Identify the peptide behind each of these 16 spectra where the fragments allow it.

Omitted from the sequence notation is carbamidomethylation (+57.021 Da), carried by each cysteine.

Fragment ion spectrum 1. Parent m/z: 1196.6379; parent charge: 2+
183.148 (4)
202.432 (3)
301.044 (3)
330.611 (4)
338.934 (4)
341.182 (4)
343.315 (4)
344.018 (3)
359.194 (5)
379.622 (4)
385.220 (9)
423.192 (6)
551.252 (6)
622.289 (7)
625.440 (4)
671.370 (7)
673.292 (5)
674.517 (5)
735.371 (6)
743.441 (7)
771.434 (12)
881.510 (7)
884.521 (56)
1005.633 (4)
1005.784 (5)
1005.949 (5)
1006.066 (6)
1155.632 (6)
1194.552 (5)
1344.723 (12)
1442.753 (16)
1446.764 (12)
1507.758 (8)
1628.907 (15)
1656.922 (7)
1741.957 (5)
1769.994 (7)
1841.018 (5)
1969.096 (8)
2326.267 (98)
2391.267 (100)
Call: RLDSVSILPSFETPILAQM[Oxidation]EK picked at isotope +2 (very likely)
Modifications: oxidation on M19
Calculated monoisotopic mass: 2389.2563 Da
Fragment annotation: y3-CH4SO (359.194), b3 (385.220), y3 (423.192), y4 (551.252), y5 (622.289), y6-CH4SO (671.370), y6 (735.371), a7 (743.441), b7 (771.434), y8-CH4SO (881.510), b8 (884.521), b12 (1344.723), y13-CH4SO (1442.753)

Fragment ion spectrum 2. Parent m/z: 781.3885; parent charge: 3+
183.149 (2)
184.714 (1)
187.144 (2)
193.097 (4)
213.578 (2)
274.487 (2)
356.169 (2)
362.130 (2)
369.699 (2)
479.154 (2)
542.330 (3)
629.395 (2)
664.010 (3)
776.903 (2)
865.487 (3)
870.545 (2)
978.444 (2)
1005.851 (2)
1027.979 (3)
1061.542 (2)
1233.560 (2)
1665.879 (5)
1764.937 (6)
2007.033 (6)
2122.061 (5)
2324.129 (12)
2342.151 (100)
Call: unassigned

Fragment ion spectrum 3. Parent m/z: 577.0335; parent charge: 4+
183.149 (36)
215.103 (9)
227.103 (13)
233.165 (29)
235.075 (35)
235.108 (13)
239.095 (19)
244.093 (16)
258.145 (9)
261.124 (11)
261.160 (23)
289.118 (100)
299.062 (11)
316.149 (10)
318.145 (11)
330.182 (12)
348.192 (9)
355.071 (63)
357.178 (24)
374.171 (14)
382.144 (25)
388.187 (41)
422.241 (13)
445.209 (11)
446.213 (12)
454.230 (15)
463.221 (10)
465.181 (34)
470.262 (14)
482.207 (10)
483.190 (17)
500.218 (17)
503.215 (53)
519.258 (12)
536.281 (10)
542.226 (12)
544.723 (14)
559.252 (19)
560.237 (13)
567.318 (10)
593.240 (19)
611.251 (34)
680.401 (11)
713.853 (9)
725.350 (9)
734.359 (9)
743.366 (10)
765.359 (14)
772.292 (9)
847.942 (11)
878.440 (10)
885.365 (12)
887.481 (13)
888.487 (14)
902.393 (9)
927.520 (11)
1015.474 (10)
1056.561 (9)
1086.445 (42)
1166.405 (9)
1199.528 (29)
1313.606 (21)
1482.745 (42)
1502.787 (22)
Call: M[Oxidation]SFTQPINEILILNDNFQK, carrying an aluminium ion in place of three protons (+23.958 Da) at an undetermined site (toss-up)
Fragment annotation: b2 (235.075), y2-NH3 (258.145), b3-CH4SO (318.145), int. INE (357.178), b3 (382.144), y3 (422.241), int. PINE (454.230), b4-H2O (465.181), int. INEI (470.262), b4 (483.190), y4-NH3 (519.258), y4 (536.281), int. PINEI (567.318), b5-H2O (593.240), b5 (611.251), int. PINEIL (680.401), y12-NH3 2+ (734.359), y6-NH3 (772.292), y14 2+ (847.942), y7-NH3 (885.365), y7 (902.393), y8 (1015.474)

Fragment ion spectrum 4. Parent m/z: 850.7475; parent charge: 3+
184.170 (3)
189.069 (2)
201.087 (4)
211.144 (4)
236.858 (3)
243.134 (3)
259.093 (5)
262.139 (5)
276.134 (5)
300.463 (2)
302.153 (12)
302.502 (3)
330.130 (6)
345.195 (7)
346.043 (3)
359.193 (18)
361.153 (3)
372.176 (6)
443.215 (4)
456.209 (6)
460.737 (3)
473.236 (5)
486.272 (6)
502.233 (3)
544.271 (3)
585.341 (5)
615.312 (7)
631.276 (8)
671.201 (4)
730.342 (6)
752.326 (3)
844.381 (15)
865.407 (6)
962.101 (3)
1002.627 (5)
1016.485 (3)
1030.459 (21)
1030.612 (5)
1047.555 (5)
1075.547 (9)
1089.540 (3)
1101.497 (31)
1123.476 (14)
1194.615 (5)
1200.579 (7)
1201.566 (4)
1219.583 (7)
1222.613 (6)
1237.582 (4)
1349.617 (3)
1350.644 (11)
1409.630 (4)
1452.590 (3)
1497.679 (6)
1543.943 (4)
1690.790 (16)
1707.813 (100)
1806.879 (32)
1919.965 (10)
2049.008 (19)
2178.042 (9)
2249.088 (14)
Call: not identified

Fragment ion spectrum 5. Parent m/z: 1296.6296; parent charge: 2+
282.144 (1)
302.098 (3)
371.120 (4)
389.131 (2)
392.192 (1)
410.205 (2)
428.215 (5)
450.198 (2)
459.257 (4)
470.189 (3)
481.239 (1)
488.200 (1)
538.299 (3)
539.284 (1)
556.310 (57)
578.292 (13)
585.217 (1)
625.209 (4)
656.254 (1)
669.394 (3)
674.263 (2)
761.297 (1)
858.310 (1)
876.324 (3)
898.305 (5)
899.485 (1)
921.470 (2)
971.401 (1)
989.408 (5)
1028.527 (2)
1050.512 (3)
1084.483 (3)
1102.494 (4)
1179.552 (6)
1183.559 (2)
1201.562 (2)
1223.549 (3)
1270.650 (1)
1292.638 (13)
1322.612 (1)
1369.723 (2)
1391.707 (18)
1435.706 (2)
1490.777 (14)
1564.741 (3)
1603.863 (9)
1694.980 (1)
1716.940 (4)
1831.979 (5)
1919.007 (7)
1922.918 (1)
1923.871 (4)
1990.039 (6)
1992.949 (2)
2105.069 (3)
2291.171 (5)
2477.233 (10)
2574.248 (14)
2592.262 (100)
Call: DGESVDASDLLVVLEEETLPPSQK + a sodium ion in place of a proton (+21.982 Da) (site open) (very likely)
Fragment annotation: int. PPS (282.144), b3 (302.098), b4-H2O (371.120), b4 (389.131), int. PPSQ (410.205), y4 (459.257), b5-H2O (470.189), b5 (488.200), y5-H2O (538.299), y5-NH3 (539.284), y5 (556.310), b6-H2O (585.217), b7-H2O (656.254), y6 (669.394), b7 (674.263), b8 (761.297), b9-H2O (858.310), b9 (876.324), y8 (899.485), b10-H2O (971.401), b10 (989.408), y9 (1028.527), b11-H2O (1084.483), b11 (1102.494), y10 (1179.552), b12-H2O (1183.559), b12 (1201.562), y11 (1292.638), y12 (1391.707), y13 (1490.777), b15 (1564.741), y14 (1603.863), y15 (1716.940), y16 (1831.979), y17 (1919.007), b18 (1923.871), y18 (1990.039), y19 (2105.069), y21 (2291.171), y23 (2477.233), p (2592.262)

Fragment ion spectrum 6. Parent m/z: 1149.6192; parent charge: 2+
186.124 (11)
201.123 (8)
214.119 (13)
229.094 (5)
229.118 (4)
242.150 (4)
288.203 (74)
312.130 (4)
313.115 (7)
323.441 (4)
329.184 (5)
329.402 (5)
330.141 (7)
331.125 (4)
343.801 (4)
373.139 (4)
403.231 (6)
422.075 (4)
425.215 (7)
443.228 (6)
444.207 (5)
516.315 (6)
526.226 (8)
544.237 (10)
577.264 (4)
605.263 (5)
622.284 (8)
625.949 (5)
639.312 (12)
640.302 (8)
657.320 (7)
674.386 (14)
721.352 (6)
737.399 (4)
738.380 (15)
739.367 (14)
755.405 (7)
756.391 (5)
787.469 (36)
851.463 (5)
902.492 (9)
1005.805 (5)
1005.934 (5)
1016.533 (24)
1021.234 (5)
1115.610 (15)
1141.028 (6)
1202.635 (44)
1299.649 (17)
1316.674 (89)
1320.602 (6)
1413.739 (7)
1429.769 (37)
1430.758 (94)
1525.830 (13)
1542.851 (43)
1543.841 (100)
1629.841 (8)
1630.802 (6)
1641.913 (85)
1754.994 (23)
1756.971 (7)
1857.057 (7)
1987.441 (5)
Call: NVNN[Deamidated]TLVILNSVNDLSALDLR (toss-up) or NVN[Deamidated]NTLVILNSVNDLSALDLR (toss-up)
The site of the modification is ambiguous.
Fragment annotation (first sequence): a2 (186.124), int. LS (201.123), b2 (214.119), int. DL (229.118), y2 (288.203), int. NN[Deamidated]T-H2O (313.115), int. NN[Deamidated]T (331.125), y3 (403.231), int. NN[Deamidated]TL (444.207), y4 (516.315), b5-H2O (526.226), b5 (544.237), b6-H2O (639.312), b6-NH3 (640.302), b6 (657.320), y6 (674.386), b7-H2O (738.380), b7-NH3 (739.367), b7 (756.391), y7 (787.469), b8-H2O (851.463), y8 (902.492), y9 (1016.533), y10 (1115.610), y11 (1202.635), y12-NH3 (1299.649), y12 (1316.674), y13 (1429.769), y14-NH3 (1525.830), y14 (1542.851), y15 (1641.913), y16 (1754.994)

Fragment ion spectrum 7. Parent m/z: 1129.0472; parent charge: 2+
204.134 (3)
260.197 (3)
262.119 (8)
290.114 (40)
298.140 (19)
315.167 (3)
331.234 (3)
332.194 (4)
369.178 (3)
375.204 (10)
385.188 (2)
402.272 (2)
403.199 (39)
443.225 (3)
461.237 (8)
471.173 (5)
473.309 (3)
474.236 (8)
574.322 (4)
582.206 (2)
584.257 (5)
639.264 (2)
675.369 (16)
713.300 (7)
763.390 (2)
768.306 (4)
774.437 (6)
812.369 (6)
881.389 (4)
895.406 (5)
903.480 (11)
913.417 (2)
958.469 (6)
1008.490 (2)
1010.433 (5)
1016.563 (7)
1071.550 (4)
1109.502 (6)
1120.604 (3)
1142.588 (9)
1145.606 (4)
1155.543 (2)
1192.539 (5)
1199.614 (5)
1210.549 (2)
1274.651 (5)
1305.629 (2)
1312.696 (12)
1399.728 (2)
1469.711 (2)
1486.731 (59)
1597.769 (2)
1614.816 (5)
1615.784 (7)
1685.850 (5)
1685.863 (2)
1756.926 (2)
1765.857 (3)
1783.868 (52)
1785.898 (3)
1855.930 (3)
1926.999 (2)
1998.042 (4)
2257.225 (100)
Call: [Formyl]-NFLAPAEPDEEIEVTIEQGK (very likely)
Modifications: formylation on the N-terminus
Calculated monoisotopic mass: 2256.0798 Da
Fragment annotation: y2 (204.134), a2 (262.119), b2 (290.114), int. PAE (298.140), y3-NH3 (315.167), y3 (332.194), int. APAE (369.178), a3 (375.204), b3-H2O (385.188), b3 (403.199), y4-H2O (443.225), y4 (461.237), int. EPDE (471.173), b4 (474.236), y5 (574.322), int. PDEEI (584.257), int. PAEPDE (639.264), y6 (675.369), int. PDEEIE (713.300), y7 (774.437), y8 (903.480), y9 (1016.563), y10 (1145.606), y11 (1274.651), y13-NH3 (1469.711), y13 (1486.731), y14-H2O (1597.769), y14 (1615.784), y16-H2O (1765.857), y16 (1783.868)

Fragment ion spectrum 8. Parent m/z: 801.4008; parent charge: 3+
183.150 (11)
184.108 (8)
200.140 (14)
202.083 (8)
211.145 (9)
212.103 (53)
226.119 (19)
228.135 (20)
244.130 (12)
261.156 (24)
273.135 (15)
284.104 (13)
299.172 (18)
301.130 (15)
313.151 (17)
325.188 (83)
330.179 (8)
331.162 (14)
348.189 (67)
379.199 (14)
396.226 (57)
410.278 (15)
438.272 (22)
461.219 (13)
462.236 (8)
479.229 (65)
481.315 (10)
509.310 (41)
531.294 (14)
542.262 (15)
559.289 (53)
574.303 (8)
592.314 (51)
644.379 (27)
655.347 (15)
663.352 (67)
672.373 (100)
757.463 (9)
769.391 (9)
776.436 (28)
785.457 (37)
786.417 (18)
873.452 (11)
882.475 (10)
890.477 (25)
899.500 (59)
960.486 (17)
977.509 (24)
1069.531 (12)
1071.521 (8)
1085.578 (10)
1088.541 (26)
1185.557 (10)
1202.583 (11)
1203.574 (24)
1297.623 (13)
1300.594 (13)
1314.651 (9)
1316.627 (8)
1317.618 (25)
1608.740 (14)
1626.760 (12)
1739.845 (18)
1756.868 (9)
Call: IPNLAYINWNDQ[Ammonia-loss]SNLALMSNK (likely)
Fragment annotation: a2 (183.150), int. PN-CO (184.108), int. NL-CO (200.140), int. SN (202.083), b2 (211.145), int. PN (212.103), int. NL (228.135), y2-NH3 (244.130), y2 (261.156), int. NW-CO (273.135), int. NLA (299.172), int. NW (301.130), b3 (325.188), y3-H2O (330.179), y3-NH3 (331.162), y3 (348.189), int. PNLA (396.226), a4 (410.278), b4 (438.272), y4-H2O (461.219), int. NLAY (462.236), y4 (479.229), a5 (481.315), b5 (509.310), int. PNLAY (559.289), y5-H2O (574.303), y5 (592.314), a6 (644.379), b6-NH3 (655.347), y6 (663.352), b6 (672.373), a7 (757.463), y7 (776.436), b7 (785.457), y8-NH3 (873.452), b8-NH3 (882.475), y8 (890.477), b8 (899.500), y9-NH3 (960.486), y9 (977.509), y10-NH3 (1071.521), b9 (1085.578), y10 (1088.541), y11-H2O (1185.557), y11 (1203.574), b11-NH3 (1297.623), y12-NH3 (1300.594), b11 (1314.651), y12 (1317.618), b14-H2O (1608.740), b14 (1626.760), b15 (1739.845)

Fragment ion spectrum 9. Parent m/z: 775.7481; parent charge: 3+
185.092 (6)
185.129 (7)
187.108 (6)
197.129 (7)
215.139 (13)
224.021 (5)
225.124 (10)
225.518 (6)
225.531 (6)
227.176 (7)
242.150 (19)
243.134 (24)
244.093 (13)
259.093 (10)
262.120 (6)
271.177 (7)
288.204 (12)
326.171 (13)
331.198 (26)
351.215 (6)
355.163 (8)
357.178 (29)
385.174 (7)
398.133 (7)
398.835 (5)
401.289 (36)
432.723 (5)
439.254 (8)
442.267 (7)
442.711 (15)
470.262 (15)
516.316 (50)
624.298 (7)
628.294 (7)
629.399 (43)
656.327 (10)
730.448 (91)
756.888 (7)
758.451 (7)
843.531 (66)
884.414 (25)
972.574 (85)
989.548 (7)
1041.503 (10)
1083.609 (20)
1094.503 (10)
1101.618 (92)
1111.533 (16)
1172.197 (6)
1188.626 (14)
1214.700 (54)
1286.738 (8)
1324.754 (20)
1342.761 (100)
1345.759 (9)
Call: IQDIN[Deamidated]ANNVGALEELTLDILR (likely) or IQDINANN[Deamidated]VGALEELTLDILR (long shot) or IQDINAN[Deamidated]NVGALEELTLDILR (long shot)
The site of the modification is ambiguous.
Fragment annotation (first sequence): int. AL (185.129), int. LT-H2O (197.129), int. LT (215.139), b2-NH3 (225.124), int. IL (227.176), b2 (242.150), int. LE (243.134), int. QD (244.093), int. EE (259.093), y2-NH3 (271.177), y2 (288.204), b3 (357.178), y3 (401.289), a4 (442.267), b4 (470.262), y4 (516.316), y5 (629.399), b6 (656.327), y6 (730.448), y7 (843.531), b8 (884.414), y8 (972.574), y9-H2O (1083.609), y9 (1101.618), b11 (1111.533), y10 (1214.700), y12-H2O (1324.754), y12 (1342.761)

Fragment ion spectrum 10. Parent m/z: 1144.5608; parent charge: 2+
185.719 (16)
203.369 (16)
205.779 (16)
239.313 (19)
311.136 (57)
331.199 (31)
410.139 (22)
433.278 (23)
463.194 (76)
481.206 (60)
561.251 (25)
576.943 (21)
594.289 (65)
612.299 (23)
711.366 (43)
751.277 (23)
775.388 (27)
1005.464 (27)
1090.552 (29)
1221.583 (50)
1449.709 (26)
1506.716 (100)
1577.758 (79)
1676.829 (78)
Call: [Formyl]-QPGSTIVAGDIMAIMTLDDPSK (toss-up)
Fragment annotation: b3 (311.136), y3 (331.199), b5-H2O (481.206), y5 (561.251), b6-H2O (594.289), b6 (612.299), b7 (711.366), y7 (775.388), y10 (1090.552), y11 (1221.583), y13 (1449.709), y14 (1506.716), y15 (1577.758), y16 (1676.829)

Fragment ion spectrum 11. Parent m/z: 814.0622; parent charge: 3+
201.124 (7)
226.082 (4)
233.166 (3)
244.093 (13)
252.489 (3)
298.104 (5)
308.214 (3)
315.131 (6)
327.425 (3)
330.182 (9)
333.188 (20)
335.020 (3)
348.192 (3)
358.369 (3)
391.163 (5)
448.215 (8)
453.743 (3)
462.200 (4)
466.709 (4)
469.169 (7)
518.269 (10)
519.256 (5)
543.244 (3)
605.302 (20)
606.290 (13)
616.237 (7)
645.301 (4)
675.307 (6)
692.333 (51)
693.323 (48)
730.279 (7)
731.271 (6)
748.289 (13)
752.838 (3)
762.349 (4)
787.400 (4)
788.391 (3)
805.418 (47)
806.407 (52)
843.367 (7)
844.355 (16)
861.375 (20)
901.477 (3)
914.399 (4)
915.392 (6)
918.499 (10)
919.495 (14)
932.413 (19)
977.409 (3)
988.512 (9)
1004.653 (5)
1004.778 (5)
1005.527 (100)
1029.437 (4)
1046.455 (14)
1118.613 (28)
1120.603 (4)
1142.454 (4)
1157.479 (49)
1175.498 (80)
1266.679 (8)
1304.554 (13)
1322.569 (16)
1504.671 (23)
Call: QAN[Deamidated]GNFDIANEFISILSSANGTR (near certain)
Modifications: deamidation on N3
Calculated monoisotopic mass: 2439.1666 Da
Fragment annotation: int. IS (201.124), int. NE-H2O (226.082), int. NE (244.093), b3-NH3 (298.104), b3 (315.131), int. FIS-H2O (330.182), y3 (333.188), int. FIS (348.192), int. NEF (391.163), int. ANEF (462.200), b5-NH3 (469.169), y5 (518.269), y6 (605.302), b6-NH3 (616.237), y7-NH3 (675.307), y7 (692.333), b7-H2O (730.279), b7-NH3 (731.271), b7 (748.289), y8-H2O (787.400), y8-NH3 (788.391), y8 (805.418), b8-H2O (843.367), b8-NH3 (844.355), b8 (861.375), y9-NH3 (901.477), b9-H2O (914.399), b9-NH3 (915.392), y9 (918.499), b9 (932.413), y10-NH3 (988.512), y10 (1005.527), b10-NH3 (1029.437), b10 (1046.455), y11 (1118.613), b11-H2O (1157.479), b11 (1175.498), b12-H2O (1304.554), b12 (1322.569), b14-H2O (1504.671)

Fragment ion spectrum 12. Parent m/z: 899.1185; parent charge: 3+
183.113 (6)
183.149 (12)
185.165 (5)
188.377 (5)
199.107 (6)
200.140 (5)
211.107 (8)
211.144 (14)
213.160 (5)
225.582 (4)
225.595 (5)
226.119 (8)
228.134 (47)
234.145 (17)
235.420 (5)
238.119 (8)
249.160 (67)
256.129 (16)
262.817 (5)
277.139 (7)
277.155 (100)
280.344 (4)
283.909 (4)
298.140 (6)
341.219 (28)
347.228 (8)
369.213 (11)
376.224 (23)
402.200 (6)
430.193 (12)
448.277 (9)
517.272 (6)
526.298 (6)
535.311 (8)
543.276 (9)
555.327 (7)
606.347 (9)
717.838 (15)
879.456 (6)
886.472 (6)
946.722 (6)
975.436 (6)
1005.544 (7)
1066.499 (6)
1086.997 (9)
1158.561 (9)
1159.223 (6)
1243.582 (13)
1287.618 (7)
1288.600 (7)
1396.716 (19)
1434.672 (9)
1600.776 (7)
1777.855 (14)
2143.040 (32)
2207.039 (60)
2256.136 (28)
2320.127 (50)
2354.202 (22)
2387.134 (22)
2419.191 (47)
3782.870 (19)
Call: LYVISDNIIQQVNFM[Oxidation]SWASTLSK + a sodium ion in place of a proton (+21.982 Da) (site open) (toss-up)
Fragment annotation: int. VI-CO (185.165), int. NI-CO (200.140), int. VI (213.160), int. NI (228.134), y2 (234.145), a2 (249.160), b2 (277.155), int. NII (341.219), y3 (347.228), b3 (376.224), y4 (448.277), y5 (535.311), y6 (606.347), y8 (879.456), b18-H2O (2143.040), y19 (2207.039), y20-CH4SO (2256.136), y20 (2320.127), y21 (2419.191)

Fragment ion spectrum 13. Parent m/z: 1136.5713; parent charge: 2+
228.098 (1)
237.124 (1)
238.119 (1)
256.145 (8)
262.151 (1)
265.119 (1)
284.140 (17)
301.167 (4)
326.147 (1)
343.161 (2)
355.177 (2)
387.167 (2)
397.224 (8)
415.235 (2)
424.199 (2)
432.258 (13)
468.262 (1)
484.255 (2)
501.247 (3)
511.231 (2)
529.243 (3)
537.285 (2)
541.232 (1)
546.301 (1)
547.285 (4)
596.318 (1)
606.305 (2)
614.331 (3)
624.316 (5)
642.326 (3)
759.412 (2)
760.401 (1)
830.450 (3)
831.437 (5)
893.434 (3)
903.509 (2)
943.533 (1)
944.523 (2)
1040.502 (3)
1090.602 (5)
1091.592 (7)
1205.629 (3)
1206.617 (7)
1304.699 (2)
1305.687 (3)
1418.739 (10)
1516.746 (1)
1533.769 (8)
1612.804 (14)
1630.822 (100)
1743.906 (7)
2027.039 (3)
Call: SSAPWLPN[Deamidated]NVDFIANVNGISR (likely) or SSAPWLPNNVDFIANVN[Deamidated]GISR (long shot)
The site of the modification is ambiguous.
Fragment annotation (first sequence): b3-H2O (228.098), int. PW-CO (256.145), y2 (262.151), int. PW (284.140), b4 (343.161), int. APW (355.177), int. PWL (397.224), y4-NH3 (415.235), y4 (432.258), int. APWL (468.262), a5 (501.247), b5-H2O (511.231), b5 (529.243), y5 (546.301), a6 (614.331), b6-H2O (624.316), b6 (642.326), y7 (759.412), y8 (830.450), y9 (943.533), y10 (1090.602), y11 (1205.629), y12 (1304.699), y13 (1418.739), y14-NH3 (1516.746), y14 (1533.769), y15-H2O (1612.804), y15 (1630.822), y16 (1743.906), y18 (2027.039)

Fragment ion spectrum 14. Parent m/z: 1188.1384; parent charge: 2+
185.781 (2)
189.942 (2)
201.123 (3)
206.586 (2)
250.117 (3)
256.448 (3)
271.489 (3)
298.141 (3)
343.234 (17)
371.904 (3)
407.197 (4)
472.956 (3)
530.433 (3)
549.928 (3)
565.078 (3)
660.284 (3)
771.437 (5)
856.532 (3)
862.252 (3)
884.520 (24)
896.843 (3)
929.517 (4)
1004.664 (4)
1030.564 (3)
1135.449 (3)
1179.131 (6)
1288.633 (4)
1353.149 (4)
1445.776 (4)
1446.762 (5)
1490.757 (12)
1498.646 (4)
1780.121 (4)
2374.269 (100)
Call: RLDSVSILPSFETPILAQMEK picked at isotope +1 (very likely)
Modifications: none
Calculated monoisotopic mass: 2373.2614 Da
Fragment annotation: y3 (407.197), b7 (771.437), a8 (856.532), b8 (884.520), y8 (929.517), y9 (1030.564), p-NH3 2+ (1179.131), b13 (1445.776), y13 (1490.757), p (2374.269)

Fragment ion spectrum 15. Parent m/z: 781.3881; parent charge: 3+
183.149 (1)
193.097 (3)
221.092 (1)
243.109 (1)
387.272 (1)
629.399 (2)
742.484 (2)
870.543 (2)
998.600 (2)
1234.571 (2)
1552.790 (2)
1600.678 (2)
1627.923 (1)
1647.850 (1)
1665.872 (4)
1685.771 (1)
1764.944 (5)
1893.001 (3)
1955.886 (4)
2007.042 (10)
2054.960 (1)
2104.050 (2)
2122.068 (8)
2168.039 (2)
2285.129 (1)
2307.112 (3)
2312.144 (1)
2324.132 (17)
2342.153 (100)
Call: unassigned

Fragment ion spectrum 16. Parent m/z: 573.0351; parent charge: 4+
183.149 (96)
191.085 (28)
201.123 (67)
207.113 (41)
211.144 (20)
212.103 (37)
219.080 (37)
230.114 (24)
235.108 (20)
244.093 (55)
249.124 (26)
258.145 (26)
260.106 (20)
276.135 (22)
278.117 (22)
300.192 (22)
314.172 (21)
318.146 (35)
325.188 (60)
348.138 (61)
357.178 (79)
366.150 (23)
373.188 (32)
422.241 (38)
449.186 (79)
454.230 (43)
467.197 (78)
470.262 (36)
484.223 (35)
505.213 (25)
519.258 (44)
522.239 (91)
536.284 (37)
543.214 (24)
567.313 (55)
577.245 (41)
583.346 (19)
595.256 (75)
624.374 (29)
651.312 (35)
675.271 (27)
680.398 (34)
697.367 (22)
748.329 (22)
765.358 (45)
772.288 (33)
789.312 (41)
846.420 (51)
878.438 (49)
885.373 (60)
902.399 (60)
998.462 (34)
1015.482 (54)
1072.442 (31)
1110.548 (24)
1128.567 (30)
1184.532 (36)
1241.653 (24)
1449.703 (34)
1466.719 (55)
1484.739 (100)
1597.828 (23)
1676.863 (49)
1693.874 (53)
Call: no confident match

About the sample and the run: Sample origin: Saccharomyces cerevisiae. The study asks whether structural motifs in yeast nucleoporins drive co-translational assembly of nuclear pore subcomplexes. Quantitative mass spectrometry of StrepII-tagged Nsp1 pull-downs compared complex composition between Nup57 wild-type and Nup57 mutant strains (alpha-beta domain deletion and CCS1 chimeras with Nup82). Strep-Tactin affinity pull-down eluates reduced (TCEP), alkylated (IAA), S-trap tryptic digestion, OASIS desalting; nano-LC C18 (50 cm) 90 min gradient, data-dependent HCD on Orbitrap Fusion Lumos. Enzyme used for proteolysis: trypsin. The experiment used Orbitrap Fusion Lumos as its mass spectrometer. Where isotope peaks gave a fragment's charge, it was converted to its singly charged m/z.